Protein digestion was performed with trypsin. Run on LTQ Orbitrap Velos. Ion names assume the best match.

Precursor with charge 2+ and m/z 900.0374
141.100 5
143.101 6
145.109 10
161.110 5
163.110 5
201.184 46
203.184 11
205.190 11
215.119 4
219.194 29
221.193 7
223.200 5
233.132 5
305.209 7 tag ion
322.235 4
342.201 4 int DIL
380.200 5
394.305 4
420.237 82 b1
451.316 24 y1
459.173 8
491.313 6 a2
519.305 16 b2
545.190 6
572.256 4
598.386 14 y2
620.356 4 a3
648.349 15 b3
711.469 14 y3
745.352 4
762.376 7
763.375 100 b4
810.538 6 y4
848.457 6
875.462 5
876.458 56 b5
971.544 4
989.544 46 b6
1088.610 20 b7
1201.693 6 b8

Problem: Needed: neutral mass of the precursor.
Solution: Result 1798.060 Da; calc: (m/z − 1.00728) × 2.

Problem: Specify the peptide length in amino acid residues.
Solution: Peptide length = 10 residues.

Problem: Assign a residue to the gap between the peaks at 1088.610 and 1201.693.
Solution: Taking the difference yields 113.083, in agreement with leucine or isoleucine (L/I), residue mass 113.084.

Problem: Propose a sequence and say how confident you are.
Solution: (itraq8)-DVEDILVLFK(itraq8) (99%)

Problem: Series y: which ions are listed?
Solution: y1, y2, y3 and y4.

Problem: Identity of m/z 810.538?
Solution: The ion y4 accounts for m/z 810.538: the last 4 residues (VLFK), charge 1+.

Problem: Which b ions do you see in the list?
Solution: b1, b2, b3, b4, b5, b6, b7 and b8.

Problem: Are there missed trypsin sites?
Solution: It has none.